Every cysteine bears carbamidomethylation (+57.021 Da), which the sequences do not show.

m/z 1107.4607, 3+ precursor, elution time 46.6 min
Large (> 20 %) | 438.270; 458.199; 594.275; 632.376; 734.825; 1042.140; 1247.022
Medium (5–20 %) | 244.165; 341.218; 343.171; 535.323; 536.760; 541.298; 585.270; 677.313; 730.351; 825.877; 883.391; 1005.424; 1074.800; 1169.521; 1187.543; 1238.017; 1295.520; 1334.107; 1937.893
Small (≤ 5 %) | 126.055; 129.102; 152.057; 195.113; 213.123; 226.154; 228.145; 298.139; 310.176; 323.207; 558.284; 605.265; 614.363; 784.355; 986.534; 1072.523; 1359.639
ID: RADDFPVRDDPS[Phospho]DVT[Phospho]DEDEGPAEPPPPPK, 99%
Monoisotopic mass: 3319.3595 Da | Intensity explained: 69% | Bond coverage: 14 of 28 | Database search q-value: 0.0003 | Protein match: Rab-like protein 6 (RABL6, Q3YEC7) | Protein positions: 585-613 | Taxon: Homo sapiens | Precursor neutral mass: 3319.360 Da
Fragment annotation:
129.102	y1-18
195.113	internal PP
226.154	y2-18
228.145	b2
244.165	y2
298.139	internal PAE
323.207	y3-18
341.218	y3
343.171	b3
438.270	y4
458.199	b4
535.323	y5
536.760	b9(2+)
558.284	y11(2+)
585.270	b10-18(2+)
594.275	b10(2+)
605.265	b5
632.376	y6
677.313	b12-98(2+)
734.825	b13-98(2+)
784.355	b7-17
986.534	y10
1072.523	b9
1074.800	p-98(3+)
1169.521	b10-18
1187.543	b10
1359.639	y13

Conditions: The sample analysed here came from Homo sapiens. Recorded for this sample: material: cancer cell line. Proteins were proteolysed with trypsin. Mass spectrometer used: Q Exactive Plus.